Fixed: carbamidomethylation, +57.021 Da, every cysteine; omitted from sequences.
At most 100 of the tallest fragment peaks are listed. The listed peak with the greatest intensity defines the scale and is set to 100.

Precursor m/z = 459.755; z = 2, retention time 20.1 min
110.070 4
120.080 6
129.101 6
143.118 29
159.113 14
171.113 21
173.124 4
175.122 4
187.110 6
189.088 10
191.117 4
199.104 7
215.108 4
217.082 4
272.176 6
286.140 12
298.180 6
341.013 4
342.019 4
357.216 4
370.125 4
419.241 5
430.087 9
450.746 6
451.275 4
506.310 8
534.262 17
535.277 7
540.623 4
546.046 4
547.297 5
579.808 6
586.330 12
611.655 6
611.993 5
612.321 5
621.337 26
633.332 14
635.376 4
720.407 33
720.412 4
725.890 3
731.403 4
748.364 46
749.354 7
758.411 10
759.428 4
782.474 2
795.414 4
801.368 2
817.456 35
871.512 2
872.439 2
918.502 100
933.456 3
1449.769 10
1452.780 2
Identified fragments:
y(1)	175.122
y(4)	506.310
y(5)	621.337
y(6)	720.407
y(7)	817.456
b(2)	199.104
b(3)	298.180
a(2)	171.113
precursor-H2O 2+	450.746
precursor	918.502
immonium F	120.080
Shortlist: {"TPVDFLAR": "almost certain, 98%"}
Modifications: none
Chemical formula: C42H67N11O12
Monoisotopic mass: 917.4971 Da
Backbone bonds with an ion: 5 of 7
Neutral mass: 917.495 Da

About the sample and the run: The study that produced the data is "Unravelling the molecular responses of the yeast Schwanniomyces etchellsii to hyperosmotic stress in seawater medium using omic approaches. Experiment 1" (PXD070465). Conditions of this sample: organism: Schwanniomyces etchellsii; strain: CECT 11406; material: yeast cells. Cleaved with trypsin. The measurements were made on TripleTOF 6600+.